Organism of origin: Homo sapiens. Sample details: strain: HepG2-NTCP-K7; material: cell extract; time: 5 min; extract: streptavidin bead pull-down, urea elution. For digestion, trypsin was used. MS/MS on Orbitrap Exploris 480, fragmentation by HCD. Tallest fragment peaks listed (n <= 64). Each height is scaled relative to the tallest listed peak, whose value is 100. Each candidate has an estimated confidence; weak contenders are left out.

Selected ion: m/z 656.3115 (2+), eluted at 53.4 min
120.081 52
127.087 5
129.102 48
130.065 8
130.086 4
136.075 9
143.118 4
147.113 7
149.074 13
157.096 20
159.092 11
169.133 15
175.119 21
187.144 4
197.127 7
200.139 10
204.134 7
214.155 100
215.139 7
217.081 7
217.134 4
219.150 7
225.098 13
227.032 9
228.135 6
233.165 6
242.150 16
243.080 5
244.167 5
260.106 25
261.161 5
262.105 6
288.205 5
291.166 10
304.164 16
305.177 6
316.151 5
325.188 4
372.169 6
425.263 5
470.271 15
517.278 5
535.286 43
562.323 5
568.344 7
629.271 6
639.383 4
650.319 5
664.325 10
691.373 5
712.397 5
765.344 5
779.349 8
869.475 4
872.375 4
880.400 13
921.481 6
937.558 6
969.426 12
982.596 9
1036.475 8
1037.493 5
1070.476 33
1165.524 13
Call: (cam)-AITGFDDPFSGK
Posterior probability: 0.70
Also possible: something unlisted, 0.30
Observed mass: 1310.608 Da
Fragment annotation:
- Imm-F, 120.081
- y1-H2O, 129.102
- y1-NH3, 130.086
- y1, 147.113
- int. IT-CO, 187.144
- int. IT-H2O, 197.127
- y2, 204.134
- a2, 214.155
- int. IT, 215.139
- b2, 242.150
- y3, 291.166
- b3-H2O, 325.188
- y5-H2O, 517.278
- y5, 535.286
- y6, 650.319
- y7, 765.344
- y9, 969.426
- y10, 1070.476
- b11, 1165.524